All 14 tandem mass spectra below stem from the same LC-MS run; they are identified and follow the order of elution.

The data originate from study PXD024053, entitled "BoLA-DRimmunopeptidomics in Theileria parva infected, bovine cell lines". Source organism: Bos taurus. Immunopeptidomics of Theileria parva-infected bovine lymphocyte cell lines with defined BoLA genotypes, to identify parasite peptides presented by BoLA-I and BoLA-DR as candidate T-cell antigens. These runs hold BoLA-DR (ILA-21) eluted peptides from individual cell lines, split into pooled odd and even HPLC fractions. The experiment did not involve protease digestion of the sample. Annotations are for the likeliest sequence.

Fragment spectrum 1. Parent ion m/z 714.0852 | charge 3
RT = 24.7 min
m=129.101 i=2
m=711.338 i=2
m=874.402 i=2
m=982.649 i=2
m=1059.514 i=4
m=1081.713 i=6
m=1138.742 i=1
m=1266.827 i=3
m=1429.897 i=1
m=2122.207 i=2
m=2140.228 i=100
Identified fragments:
ion	m/z
y7	711.338
y8 +Y	874.402
y10 +GK	1059.514
b9	982.649
b10 +V	1081.713
b11 +G	1138.742
b12 +K	1266.827
b13 +Y	1429.897
parent	2140.228
First choice: AKRTKKVGIVGKYGTRYGAS
P(correct): 0.90
Error: +2.9 ppm | Share of listed intensity explained: 97% | Precursor neutral mass: 2139.234 Da

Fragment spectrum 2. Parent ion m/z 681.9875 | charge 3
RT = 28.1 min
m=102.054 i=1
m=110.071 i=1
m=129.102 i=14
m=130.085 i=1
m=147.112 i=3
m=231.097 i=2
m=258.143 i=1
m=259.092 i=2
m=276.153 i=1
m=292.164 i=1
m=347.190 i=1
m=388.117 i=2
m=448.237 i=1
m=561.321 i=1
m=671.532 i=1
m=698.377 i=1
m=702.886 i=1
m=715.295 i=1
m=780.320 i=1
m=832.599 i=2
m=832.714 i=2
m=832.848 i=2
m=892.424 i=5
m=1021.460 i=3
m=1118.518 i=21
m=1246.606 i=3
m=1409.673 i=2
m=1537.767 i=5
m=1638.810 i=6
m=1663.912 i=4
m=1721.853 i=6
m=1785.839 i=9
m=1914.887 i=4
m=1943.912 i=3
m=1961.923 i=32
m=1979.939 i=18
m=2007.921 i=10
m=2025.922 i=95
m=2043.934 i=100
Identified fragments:
ion	m/z
y1 +K	147.112
y2 +E	276.153
y3 +A	347.190
y4 +T	448.237
y5 +L	561.321
y8 +SDE	892.424
y9 +E	1021.460
y10 +P	1118.518
y11 +K	1246.606
y12 +Y	1409.673
y13 +K	1537.767
y14 +T	1638.810
y15 +M[Oxidation]	1785.839
y16 +E	1914.887
b2 +EE	259.092
y1-H2O	129.102
y1-NH3	130.085
y2-H2O	258.143
y15-CH4SO	1721.853
b3-H2O	388.117
b6-H2O	780.320
a1	102.054
a2	231.097
parent	2043.934
First choice: EEM[Oxidation]TKYKPESDELTAEK
P(correct): 0.99
Error: +2.6 ppm | Share of listed intensity explained: 53% | Precursor neutral mass: 2042.941 Da

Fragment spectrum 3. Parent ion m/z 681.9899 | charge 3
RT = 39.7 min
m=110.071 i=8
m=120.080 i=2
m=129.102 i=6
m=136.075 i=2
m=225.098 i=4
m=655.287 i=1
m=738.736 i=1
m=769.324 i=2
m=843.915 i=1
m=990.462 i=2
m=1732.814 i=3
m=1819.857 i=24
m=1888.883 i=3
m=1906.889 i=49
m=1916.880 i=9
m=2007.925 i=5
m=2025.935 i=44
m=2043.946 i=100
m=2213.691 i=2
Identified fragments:
ion	m/z
y5	655.287
y6 +N	769.324
y14	1732.814
y15 +S	1819.857
y16 +S	1906.889
b2 +HS	225.098
y16-H2O	1888.883
parent	2043.946
imm(H)	110.071
imm(Y)	136.075
First choice: HSSTYRLESTLNYGMER
P(correct): 0.90
Error: -0.1 ppm | Share of listed intensity explained: 73% | Precursor neutral mass: 2042.948 Da

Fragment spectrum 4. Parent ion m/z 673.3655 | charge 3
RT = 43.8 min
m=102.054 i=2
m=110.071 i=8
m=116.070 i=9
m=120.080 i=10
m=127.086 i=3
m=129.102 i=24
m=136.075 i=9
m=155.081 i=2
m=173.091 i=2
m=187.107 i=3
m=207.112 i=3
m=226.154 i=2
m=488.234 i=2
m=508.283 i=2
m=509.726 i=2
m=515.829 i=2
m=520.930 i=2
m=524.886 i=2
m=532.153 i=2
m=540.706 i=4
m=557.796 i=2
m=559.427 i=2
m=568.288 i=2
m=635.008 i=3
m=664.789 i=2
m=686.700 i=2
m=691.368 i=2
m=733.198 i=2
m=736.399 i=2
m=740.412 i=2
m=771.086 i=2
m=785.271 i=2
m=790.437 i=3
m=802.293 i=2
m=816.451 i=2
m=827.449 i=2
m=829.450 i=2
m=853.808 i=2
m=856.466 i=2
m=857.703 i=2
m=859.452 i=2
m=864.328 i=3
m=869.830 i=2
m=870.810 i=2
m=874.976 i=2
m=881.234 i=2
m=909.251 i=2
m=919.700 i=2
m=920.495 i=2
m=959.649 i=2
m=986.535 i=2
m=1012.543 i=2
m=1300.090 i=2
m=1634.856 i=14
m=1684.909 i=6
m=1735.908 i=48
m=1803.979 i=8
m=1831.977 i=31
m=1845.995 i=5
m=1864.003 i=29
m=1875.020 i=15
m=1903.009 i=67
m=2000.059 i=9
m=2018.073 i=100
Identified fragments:
ion	m/z
y1 +P	116.070
y2 +A	187.107
y12++	736.399
y13 +Y	1634.856
y14 +T	1735.908
y15 +K	1864.003
b2 +GP	155.081
b14	1684.909
b15 +F	1831.977
b16 +A	1903.009
y14-H2O++	859.452
y15-H2O	1845.995
a2	127.086
a15	1803.979
a16	1875.020
parent	2018.073
internal PK	226.154
imm(E)	102.054
imm(F)	120.080
imm(Y)	136.075
First choice: GPKTYIRQDNERILFAP
P(correct): 0.90
Error: +0.1 ppm | Share of listed intensity explained: 75% | Precursor neutral mass: 2017.075 Da

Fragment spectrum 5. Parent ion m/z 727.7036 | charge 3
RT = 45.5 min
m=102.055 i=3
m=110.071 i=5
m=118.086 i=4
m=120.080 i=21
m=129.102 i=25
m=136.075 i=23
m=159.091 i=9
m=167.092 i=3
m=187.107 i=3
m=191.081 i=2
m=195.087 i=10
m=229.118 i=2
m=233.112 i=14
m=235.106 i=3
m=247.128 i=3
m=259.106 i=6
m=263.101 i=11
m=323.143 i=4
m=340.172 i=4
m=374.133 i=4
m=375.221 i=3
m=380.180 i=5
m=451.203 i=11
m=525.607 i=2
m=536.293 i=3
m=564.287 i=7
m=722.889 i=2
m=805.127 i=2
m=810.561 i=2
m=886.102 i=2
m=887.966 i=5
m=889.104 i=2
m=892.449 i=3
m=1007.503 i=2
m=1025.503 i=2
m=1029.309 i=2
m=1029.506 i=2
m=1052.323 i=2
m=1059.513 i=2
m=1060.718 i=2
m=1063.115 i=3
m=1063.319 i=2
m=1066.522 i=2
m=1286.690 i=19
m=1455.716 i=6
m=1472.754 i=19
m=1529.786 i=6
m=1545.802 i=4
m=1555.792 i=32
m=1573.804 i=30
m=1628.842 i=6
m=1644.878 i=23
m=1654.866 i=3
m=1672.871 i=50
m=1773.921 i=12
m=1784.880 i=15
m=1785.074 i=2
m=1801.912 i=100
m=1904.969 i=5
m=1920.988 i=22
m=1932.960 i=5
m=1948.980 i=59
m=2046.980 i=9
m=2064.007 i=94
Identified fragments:
ion	m/z
y1 +V	118.086
y2 +D	233.112
y3 +F	380.180
b11	1286.690
b13 +GE	1472.754
b14 +T	1573.804
b15 +V	1672.871
b16 +E	1801.912
b17 +F	1948.980
b18 +D	2064.007
y18-NH3++	1025.503
b13-NH3	1455.716
b14-H2O	1555.792
b15-H2O	1654.866
b16-NH3	1784.880
b16-H2O++	892.449
b18-NH3	2046.980
a14	1545.802
a15	1644.878
a16	1773.921
a17	1920.988
internal SV	187.107
internal VE	229.118
internal FD-CO	235.106
internal FD	263.101
imm(E)	102.055
imm(F)	120.080
imm(Y)	136.075
First choice: NPRKYLRSVGDGETVEFDV
P(correct): 0.90
Error: +1.3 ppm | Share of listed intensity explained: 79% | Precursor neutral mass: 2180.089 Da

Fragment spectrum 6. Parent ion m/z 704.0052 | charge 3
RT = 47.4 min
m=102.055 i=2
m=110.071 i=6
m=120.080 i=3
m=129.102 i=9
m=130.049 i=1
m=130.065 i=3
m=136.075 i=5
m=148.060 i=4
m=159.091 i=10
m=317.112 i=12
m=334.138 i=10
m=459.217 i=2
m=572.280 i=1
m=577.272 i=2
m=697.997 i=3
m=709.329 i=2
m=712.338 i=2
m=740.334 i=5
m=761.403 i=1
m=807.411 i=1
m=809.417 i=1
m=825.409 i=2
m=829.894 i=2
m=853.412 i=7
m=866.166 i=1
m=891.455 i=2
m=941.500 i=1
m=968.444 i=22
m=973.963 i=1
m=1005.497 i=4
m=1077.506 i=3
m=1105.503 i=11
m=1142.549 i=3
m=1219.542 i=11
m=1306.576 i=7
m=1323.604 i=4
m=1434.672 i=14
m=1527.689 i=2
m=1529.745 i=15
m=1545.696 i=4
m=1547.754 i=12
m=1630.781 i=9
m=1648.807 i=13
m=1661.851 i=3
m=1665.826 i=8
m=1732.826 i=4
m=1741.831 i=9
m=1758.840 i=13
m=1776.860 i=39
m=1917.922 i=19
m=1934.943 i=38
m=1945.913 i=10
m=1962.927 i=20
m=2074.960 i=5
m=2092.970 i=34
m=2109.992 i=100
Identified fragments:
ion	m/z
y1 +E	148.060
y2 +W	334.138
y7	891.455
y8 +N	1005.497
y9 +H	1142.549
b5	577.272
b6 +Y	740.334
b7 +I	853.412
b8 +D	968.444
b9 +H	1105.503
b10 +N	1219.542
b11 +S	1306.576
b12 +K	1434.672
b13 +I	1547.754
b14 +T	1648.807
b15 +Q	1776.860
b16 +W	1962.927
y1-H2O	130.049
b12-NH3++	709.329
b13-H2O	1529.745
b14-H2O	1630.781
b15-H2O	1758.840
b16-NH3	1945.913
a6	712.338
a9	1077.506
a16	1934.943
parent-H2O+++	697.997
parent	2109.992
imm(E)	102.055
imm(H)	110.071
imm(F)	120.080
imm(Y)	136.075
imm(W)	159.091
First choice: DGRTFYIDHNSKITQWE
P(correct): 0.99
Error: +1.0 ppm | Share of listed intensity explained: 76% | Precursor neutral mass: 2108.994 Da

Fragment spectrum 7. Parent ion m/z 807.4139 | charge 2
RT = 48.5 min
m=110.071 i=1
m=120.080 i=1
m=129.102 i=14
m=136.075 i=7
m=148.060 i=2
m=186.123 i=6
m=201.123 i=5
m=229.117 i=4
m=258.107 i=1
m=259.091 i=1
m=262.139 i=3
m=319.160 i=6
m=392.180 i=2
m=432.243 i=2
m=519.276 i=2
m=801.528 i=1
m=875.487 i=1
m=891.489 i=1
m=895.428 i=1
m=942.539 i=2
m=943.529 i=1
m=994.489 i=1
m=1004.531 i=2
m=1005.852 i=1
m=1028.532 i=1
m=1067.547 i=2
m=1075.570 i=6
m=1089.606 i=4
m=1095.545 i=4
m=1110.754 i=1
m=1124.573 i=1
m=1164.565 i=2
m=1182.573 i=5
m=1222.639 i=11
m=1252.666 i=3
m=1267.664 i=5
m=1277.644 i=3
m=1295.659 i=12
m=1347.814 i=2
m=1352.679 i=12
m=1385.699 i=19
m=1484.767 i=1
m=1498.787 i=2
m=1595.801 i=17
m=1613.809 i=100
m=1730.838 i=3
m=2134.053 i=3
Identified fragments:
ion	m/z
y2 +KD	262.139
y3 +G	319.160
y4 +L	432.243
y5 +S	519.276
y8 +RVT	875.487
y9 +E	1004.531
y10 +A	1075.570
y11 +F	1222.639
y12 +Y	1385.699
y13 +V	1484.767
b2 +EV	229.117
b3 +Y	392.180
b7	895.428
b8 +V	994.489
b9 +T	1095.545
b10 +S	1182.573
b11 +L	1295.659
b12 +G	1352.679
b10-H2O	1164.565
b11-H2O	1277.644
a2	201.123
a9	1067.547
a11	1267.664
parent	1613.809
imm(F)	120.080
imm(Y)	136.075
First choice: EVYFAERVTSLGKD
P(correct): 0.99
Error: +2.2 ppm | Share of listed intensity explained: 76% | Precursor neutral mass: 1612.813 Da

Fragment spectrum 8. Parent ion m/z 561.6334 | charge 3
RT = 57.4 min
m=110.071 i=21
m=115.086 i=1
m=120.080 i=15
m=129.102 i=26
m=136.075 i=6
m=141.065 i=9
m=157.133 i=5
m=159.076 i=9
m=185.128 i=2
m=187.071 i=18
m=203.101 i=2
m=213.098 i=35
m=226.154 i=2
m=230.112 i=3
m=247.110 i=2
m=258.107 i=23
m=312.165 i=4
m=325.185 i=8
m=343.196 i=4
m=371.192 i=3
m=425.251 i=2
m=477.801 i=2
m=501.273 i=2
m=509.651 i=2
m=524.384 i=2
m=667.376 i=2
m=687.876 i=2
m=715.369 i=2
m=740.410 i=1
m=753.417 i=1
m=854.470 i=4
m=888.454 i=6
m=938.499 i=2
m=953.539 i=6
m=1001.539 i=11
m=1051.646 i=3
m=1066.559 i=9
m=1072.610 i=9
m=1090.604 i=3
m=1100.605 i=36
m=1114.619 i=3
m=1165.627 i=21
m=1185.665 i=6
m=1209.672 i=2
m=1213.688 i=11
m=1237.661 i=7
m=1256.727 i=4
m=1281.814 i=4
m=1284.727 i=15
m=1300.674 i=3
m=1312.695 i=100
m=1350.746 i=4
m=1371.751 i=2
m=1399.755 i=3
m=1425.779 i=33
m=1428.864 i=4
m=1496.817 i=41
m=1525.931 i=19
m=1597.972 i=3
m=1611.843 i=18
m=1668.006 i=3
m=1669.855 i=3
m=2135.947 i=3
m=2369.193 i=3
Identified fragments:
ion	m/z
y2 +HG	213.098
y3 +V	312.165
y4 +L	425.251
y6 +LE	667.376
y8 +RD	938.499
y9 +Q	1066.559
y10 +V	1165.627
y11 +F	1312.695
y12 +I	1425.779
y13 +A	1496.817
y14 +D	1611.843
b2 +AD	187.071
b3 +A	258.107
b4 +I	371.192
y6-H2O++	325.185
a2	159.076
a3	230.112
a4	343.196
internal AI-CO	157.133
internal AI	185.128
imm(H)	110.071
imm(F)	120.080
First choice: ADAIFVQRDLELVHG
P(correct): 0.99
Error: -0.2 ppm | Share of listed intensity explained: 61% | Precursor neutral mass: 1681.878 Da

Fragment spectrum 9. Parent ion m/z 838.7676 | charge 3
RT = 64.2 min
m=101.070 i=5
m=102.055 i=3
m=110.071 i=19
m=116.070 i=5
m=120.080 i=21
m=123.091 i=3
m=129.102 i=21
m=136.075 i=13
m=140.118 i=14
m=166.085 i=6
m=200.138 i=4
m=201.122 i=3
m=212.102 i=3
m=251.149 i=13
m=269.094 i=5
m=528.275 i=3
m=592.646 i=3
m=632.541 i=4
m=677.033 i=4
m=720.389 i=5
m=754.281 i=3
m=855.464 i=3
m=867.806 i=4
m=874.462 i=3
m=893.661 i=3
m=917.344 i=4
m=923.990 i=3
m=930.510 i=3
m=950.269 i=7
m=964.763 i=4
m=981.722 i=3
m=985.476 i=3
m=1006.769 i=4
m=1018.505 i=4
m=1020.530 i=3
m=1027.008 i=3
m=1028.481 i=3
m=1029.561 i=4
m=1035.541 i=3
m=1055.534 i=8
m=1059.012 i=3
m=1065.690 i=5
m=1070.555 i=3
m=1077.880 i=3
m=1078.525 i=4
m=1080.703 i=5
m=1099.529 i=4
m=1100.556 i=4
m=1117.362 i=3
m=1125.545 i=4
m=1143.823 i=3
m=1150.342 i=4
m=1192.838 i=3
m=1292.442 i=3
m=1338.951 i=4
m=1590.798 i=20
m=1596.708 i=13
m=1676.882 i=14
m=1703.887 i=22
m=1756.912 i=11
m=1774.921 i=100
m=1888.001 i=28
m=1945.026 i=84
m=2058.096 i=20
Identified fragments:
ion	m/z
y1 +F	166.085
y2 +C	269.094
b2 +IH	251.149
b14	1590.798
b15 +I	1703.887
b16 +A	1774.921
b17 +I	1888.001
b18 +G	1945.026
b19 +L	2058.096
b19++	1029.561
b16-H2O	1756.912
imm(Q)	101.070
imm(E)	102.055
imm(H)	110.071
imm(F)	120.080
First choice: IHSKPPREQLGTMDIAIGLTSCF
P(correct): 0.90
Error: +1.6 ppm | Share of listed intensity explained: 60% | Precursor neutral mass: 2513.281 Da

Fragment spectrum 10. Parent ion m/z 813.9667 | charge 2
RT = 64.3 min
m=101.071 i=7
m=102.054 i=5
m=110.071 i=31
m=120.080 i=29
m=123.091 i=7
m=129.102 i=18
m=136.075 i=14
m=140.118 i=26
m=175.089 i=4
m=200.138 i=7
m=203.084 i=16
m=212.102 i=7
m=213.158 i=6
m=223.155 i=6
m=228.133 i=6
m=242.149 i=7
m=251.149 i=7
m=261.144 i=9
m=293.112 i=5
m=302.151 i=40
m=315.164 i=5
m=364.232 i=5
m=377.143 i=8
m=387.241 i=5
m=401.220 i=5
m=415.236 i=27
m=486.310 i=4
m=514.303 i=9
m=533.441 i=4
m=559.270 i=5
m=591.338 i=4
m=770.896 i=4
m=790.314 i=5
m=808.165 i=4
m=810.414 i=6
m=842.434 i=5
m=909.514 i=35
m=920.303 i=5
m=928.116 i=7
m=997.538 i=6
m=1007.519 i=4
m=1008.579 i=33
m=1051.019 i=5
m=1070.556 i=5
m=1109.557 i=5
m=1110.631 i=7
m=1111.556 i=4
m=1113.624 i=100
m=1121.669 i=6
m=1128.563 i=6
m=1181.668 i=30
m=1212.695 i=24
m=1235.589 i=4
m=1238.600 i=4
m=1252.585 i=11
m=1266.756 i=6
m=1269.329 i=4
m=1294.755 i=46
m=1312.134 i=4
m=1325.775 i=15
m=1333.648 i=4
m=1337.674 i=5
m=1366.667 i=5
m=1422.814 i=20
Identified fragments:
ion	m/z
y10	1113.624
y11 +V	1212.695
y12 +I	1325.775
b2 +AM	203.084
b3 +V	302.151
b4 +I	415.236
b5 +V	514.303
b9	997.538
b10 +L	1110.631
b11 +A	1181.668
b11++	591.338
b12 +L	1294.755
b13 +Q	1422.814
y3-H2O	315.164
a2	175.089
a4	387.241
a5	486.310
a12	1266.756
internal QV-CO	200.138
internal VI	213.158
internal QV	228.133
internal LQ	242.149
imm(Q)	101.071
imm(E)	102.054
First choice: AMVIVPTRELALQVS
P(correct): 0.99
Error: +0.9 ppm | Share of listed intensity explained: 53% | Precursor neutral mass: 1625.919 Da

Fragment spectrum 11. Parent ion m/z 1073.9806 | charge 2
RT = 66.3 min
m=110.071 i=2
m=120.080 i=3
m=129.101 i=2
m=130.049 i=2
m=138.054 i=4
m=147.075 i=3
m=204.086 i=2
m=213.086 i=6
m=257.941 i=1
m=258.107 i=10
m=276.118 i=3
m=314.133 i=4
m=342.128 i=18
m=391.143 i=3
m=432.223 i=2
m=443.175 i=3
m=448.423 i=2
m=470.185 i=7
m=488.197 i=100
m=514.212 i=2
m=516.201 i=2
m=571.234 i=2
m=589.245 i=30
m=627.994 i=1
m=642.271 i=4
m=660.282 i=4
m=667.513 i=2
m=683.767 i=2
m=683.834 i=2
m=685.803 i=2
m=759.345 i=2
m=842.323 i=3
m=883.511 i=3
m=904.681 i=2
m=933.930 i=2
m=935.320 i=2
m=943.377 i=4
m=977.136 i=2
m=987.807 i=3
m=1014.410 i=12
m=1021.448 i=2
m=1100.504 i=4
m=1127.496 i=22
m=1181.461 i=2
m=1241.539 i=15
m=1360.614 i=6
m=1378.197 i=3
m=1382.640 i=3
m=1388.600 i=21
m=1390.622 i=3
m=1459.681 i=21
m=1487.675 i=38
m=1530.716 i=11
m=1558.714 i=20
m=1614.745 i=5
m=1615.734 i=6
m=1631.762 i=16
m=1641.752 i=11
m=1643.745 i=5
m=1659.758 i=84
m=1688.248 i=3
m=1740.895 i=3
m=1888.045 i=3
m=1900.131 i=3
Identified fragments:
ion	m/z
y1 +Q	147.075
y2 +E	276.118
y3 +D	391.143
y4 +P	488.197
y5 +T	589.245
y6 +A	660.282
y7 +V	759.345
y14	1631.762
b4	516.201
b6 +YY	842.323
b7 +T	943.377
b8 +A	1014.410
b9 +I	1127.496
b10 +N	1241.539
b11 +F	1388.600
b12 +V	1487.675
b13 +A	1558.714
b14 +T	1659.758
y1-NH3	130.049
y2-H2O	258.107
y4-H2O	470.185
y5-H2O	571.234
y6-H2O	642.271
y14-NH3	1614.745
b11-H2O++	685.803
b14-H2O	1641.752
a11	1360.614
a12	1459.681
a13	1530.716
internal PD	213.086
internal TPD	314.133
internal PDE	342.128
internal NFVA	432.223
internal TPDE	443.175
imm(F)	120.080
First choice: EDDRYYTAINFVATPDEQ
P(correct): 0.98
Error: -1.1 ppm | Share of listed intensity explained: 87% | Precursor neutral mass: 2145.947 Da

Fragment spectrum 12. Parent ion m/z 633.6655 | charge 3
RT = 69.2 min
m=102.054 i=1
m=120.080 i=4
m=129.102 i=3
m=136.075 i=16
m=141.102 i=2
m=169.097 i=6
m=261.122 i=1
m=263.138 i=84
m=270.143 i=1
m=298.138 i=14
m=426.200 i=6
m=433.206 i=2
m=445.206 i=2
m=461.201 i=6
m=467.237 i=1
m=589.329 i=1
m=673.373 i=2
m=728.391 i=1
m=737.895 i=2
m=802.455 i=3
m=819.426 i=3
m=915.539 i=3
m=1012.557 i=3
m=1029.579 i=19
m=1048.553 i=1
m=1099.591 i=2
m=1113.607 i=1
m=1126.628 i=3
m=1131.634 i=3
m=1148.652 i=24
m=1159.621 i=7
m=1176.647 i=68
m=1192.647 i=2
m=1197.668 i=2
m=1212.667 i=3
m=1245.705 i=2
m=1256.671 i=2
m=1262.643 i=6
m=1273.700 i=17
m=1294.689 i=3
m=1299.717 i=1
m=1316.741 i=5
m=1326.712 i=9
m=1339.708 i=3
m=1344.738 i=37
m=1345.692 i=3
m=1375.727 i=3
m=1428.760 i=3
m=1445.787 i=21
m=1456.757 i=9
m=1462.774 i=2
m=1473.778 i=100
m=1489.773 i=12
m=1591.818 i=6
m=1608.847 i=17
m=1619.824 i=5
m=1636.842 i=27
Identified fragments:
ion	m/z
y2 +PF	263.138
y3 +Y	426.200
b7	802.455
b8 +I	915.539
b9 +N	1029.579
b10 +F	1176.647
b11 +P	1273.700
b12 +A	1344.738
b13 +E	1473.778
b14 +Y	1636.842
b2-NH3	169.097
b3-H2O++	120.080
b9-NH3	1012.557
b10-NH3	1159.621
b11-NH3	1256.671
b13-NH3	1456.757
b13-H2O++	728.391
b14-NH3	1619.824
a10	1148.652
a11	1245.705
a12	1316.741
a13	1445.787
a14	1608.847
internal YP	261.122
internal PAE	298.138
internal FPAE	445.206
internal PAEY	461.201
imm(E)	102.054
imm(Y)	136.075
First choice: KGAFRIEINFPAEYPF
P(correct): 0.99
Error: +1.1 ppm | Share of listed intensity explained: 86% | Precursor neutral mass: 1897.975 Da

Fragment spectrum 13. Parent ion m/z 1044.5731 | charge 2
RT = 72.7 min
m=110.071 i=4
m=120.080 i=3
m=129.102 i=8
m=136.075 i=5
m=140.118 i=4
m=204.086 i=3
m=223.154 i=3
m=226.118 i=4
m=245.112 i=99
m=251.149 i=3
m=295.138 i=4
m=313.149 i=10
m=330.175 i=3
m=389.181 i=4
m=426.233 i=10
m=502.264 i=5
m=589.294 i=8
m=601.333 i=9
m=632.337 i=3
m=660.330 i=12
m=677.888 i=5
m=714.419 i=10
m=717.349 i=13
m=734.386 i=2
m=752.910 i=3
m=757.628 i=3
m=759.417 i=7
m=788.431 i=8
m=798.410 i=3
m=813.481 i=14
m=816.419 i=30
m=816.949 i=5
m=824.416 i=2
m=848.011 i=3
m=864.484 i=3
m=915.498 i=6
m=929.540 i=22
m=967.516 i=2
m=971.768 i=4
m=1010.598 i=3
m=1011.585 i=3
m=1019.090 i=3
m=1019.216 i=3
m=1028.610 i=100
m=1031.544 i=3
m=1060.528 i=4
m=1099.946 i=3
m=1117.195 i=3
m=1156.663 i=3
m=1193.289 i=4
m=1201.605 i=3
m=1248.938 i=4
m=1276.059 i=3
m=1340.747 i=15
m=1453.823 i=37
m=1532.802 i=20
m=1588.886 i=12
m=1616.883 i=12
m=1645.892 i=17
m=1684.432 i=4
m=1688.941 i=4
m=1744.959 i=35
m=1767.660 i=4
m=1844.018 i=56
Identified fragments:
ion	m/z
y2 +PE	245.112
y10	1060.528
b8	929.540
b9 +V	1028.610
b12 +PSQ	1340.747
b13 +L	1453.823
b14 +Y	1616.883
b16 +AG	1744.959
b17 +V	1844.018
b9-H2O	1010.598
b9-NH3	1011.585
internal PQ	226.118
internal PSQ-H2O	295.138
internal PSQ	313.149
internal PQY	389.181
internal PSQL	426.233
internal PQYL	502.264
internal PSQLY	589.294
internal PQYLV	601.333
internal PSQLYA	660.330
internal PQYLVL	714.419
imm(Y)	136.075
First choice: SKPQYLVLVPSQLYAGVPE
P(correct): 0.90
Error: +0.6 ppm | Share of listed intensity explained: 66% | Precursor neutral mass: 2087.132 Da

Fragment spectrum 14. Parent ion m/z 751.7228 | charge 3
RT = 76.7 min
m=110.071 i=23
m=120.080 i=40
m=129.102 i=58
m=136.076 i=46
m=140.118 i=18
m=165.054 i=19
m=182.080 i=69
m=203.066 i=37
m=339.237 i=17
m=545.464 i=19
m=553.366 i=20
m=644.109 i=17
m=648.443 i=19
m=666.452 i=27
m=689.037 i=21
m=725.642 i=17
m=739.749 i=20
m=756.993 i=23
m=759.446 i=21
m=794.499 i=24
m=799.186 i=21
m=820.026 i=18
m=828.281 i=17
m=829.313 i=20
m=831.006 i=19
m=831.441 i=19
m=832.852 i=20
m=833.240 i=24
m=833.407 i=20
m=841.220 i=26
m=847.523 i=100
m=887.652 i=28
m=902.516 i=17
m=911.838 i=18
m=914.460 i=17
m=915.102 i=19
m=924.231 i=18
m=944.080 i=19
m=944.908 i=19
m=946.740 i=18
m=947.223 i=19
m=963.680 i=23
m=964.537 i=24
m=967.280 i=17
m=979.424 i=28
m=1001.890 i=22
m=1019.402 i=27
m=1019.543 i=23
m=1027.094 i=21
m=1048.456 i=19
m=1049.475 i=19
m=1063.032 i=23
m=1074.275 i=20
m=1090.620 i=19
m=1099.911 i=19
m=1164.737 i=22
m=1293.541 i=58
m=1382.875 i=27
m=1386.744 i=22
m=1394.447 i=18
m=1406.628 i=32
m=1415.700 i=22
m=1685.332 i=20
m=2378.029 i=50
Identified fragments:
ion	m/z
y1 +Y	182.080
y7	847.523
b2 +SD	203.066
b9	1049.475
b11 +ED	1293.541
b12 +L	1406.628
internal PLK	339.237
internal PLKLT	553.366
internal PLKLTI	666.452
imm(F)	120.080
imm(Y)	136.076
First choice: SDEEDFVKVEDLPLKLTIY
P(correct): 0.90
Error: +0.1 ppm | Share of listed intensity explained: 29% | Precursor neutral mass: 2252.147 Da